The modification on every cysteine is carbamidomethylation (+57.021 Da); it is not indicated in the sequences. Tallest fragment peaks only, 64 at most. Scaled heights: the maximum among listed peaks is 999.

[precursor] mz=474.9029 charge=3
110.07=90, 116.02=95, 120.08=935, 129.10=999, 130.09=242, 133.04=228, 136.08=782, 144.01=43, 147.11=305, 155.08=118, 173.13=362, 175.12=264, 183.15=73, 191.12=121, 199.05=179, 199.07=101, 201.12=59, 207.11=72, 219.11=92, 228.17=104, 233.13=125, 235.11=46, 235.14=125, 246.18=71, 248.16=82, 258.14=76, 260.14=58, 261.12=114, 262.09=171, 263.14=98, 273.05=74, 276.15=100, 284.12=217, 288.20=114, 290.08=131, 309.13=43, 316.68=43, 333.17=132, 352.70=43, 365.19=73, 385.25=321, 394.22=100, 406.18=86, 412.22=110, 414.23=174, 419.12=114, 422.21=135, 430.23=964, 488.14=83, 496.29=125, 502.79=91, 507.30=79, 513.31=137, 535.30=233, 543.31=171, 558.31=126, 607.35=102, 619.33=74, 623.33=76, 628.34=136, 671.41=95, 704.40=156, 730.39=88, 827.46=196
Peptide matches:
- CEESFVKIPGEK | high
PTMs: only the fixed ones
Chemical formula: C62H99N15O21S
Calculated mass: 1421.6861 Da
Precursor error: +0.6 ppm
Share of listed intensity explained: 47%
Backbone bonds with an ion: 8 of 11
Protein match: Complement decay-accelerating factor (CD55, P08174)
Taxon: Homo sapiens
Annotation: 120.08 imm. F, 129.10 y1-H2O, 130.09 y1-NH3, 133.04 a1, 147.11 y1, 258.14 y2-H2O, 262.09 a2, 276.15 y2, 284.12 int. PGE, 290.08 b2, 333.17 y3, 412.22 y4-H2O, 419.12 b3, 430.23 y4, 488.14 b4-H2O, 502.79 y9²⁺, 543.31 y5, 558.31 y10-H2O²⁺, 671.41 y6

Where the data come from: Organism(s): Homo sapiens. Sample details: material: urine; clinical group: healthy; extract: protein fraction (ultrafiltration retentate, digested); fraction: fraction 6; method: LC-MS/MS, Q Exactive. Acquired with HCD fragmentation.